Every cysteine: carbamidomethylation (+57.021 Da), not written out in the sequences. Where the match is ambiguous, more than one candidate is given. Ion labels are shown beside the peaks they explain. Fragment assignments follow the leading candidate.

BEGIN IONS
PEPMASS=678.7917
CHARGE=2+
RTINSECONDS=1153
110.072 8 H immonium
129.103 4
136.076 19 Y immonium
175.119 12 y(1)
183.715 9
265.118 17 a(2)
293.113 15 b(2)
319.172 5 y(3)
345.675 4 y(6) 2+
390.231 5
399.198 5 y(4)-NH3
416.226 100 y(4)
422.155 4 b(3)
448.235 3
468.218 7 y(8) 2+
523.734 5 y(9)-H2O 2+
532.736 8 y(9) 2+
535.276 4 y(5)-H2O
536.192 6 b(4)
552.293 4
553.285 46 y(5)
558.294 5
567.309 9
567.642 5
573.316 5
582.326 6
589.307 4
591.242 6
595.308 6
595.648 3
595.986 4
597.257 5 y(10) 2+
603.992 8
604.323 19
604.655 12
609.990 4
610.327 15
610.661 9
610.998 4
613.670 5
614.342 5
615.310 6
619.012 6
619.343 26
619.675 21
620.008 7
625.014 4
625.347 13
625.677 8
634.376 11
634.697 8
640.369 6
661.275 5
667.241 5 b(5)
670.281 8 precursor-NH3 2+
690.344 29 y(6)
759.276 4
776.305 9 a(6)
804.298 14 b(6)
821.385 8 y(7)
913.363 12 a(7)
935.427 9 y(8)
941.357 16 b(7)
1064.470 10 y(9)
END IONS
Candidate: YEENMHHPGSR (firm, 99%)
Chemical formula: C56H81N19O19S; Precursor mass error: +0.9 ppm; Matched intensity: 58%; Protein match: Mucin-16 (MUC16, Q8WXI7); Species: Homo sapiens; Order not shown by the fragments: G9-S10

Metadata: organism=Homo sapiens. The sample: material: high-grade serous ovarian tumour tissue; clinical group: high-grade serous ovarian cancer. Proteins were proteolysed with trypsin. Fragmentation = HCD.